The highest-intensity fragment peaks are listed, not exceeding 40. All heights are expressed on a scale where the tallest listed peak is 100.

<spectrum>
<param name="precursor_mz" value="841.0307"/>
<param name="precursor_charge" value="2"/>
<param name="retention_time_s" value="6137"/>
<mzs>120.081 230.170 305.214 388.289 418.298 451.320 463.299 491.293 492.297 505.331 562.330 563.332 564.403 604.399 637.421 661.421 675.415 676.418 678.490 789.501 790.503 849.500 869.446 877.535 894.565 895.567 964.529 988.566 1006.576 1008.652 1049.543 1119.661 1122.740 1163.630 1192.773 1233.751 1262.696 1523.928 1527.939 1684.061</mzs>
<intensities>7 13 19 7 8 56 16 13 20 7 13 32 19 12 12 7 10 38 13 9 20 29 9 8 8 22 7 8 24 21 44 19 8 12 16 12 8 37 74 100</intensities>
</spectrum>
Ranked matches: {"[TMTpro]-WAIISELLK[TMTpro]": 0.95}
Elemental formula: C68[13C]14H135N13[15N]4O19 | Calculated monoisotopic mass: 1680.0471 Da | Precursor mass error: -0.2 ppm | Bond coverage: 5 of 8 | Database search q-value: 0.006 | Observed mass: 1680.047 Da
Peaks accounted for: 305.214 whole tag, 451.320 y1, 463.299 a1, 491.293 b1, 562.330 b2, 564.403 y2, 675.415 b3, 789.501 y4-NH3

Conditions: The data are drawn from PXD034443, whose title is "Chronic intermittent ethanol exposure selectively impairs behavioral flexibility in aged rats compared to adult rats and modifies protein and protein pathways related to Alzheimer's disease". The origin of the sample is Rattus norvegicus. Experimental condition: material: hippocampus; time: young adult (8 weeks old at start); tmt mix: ethanol gavage and water gavage rats; fraction: 24. Enzyme used for proteolysis: trypsin. MS/MS acquired on Q Exactive HF.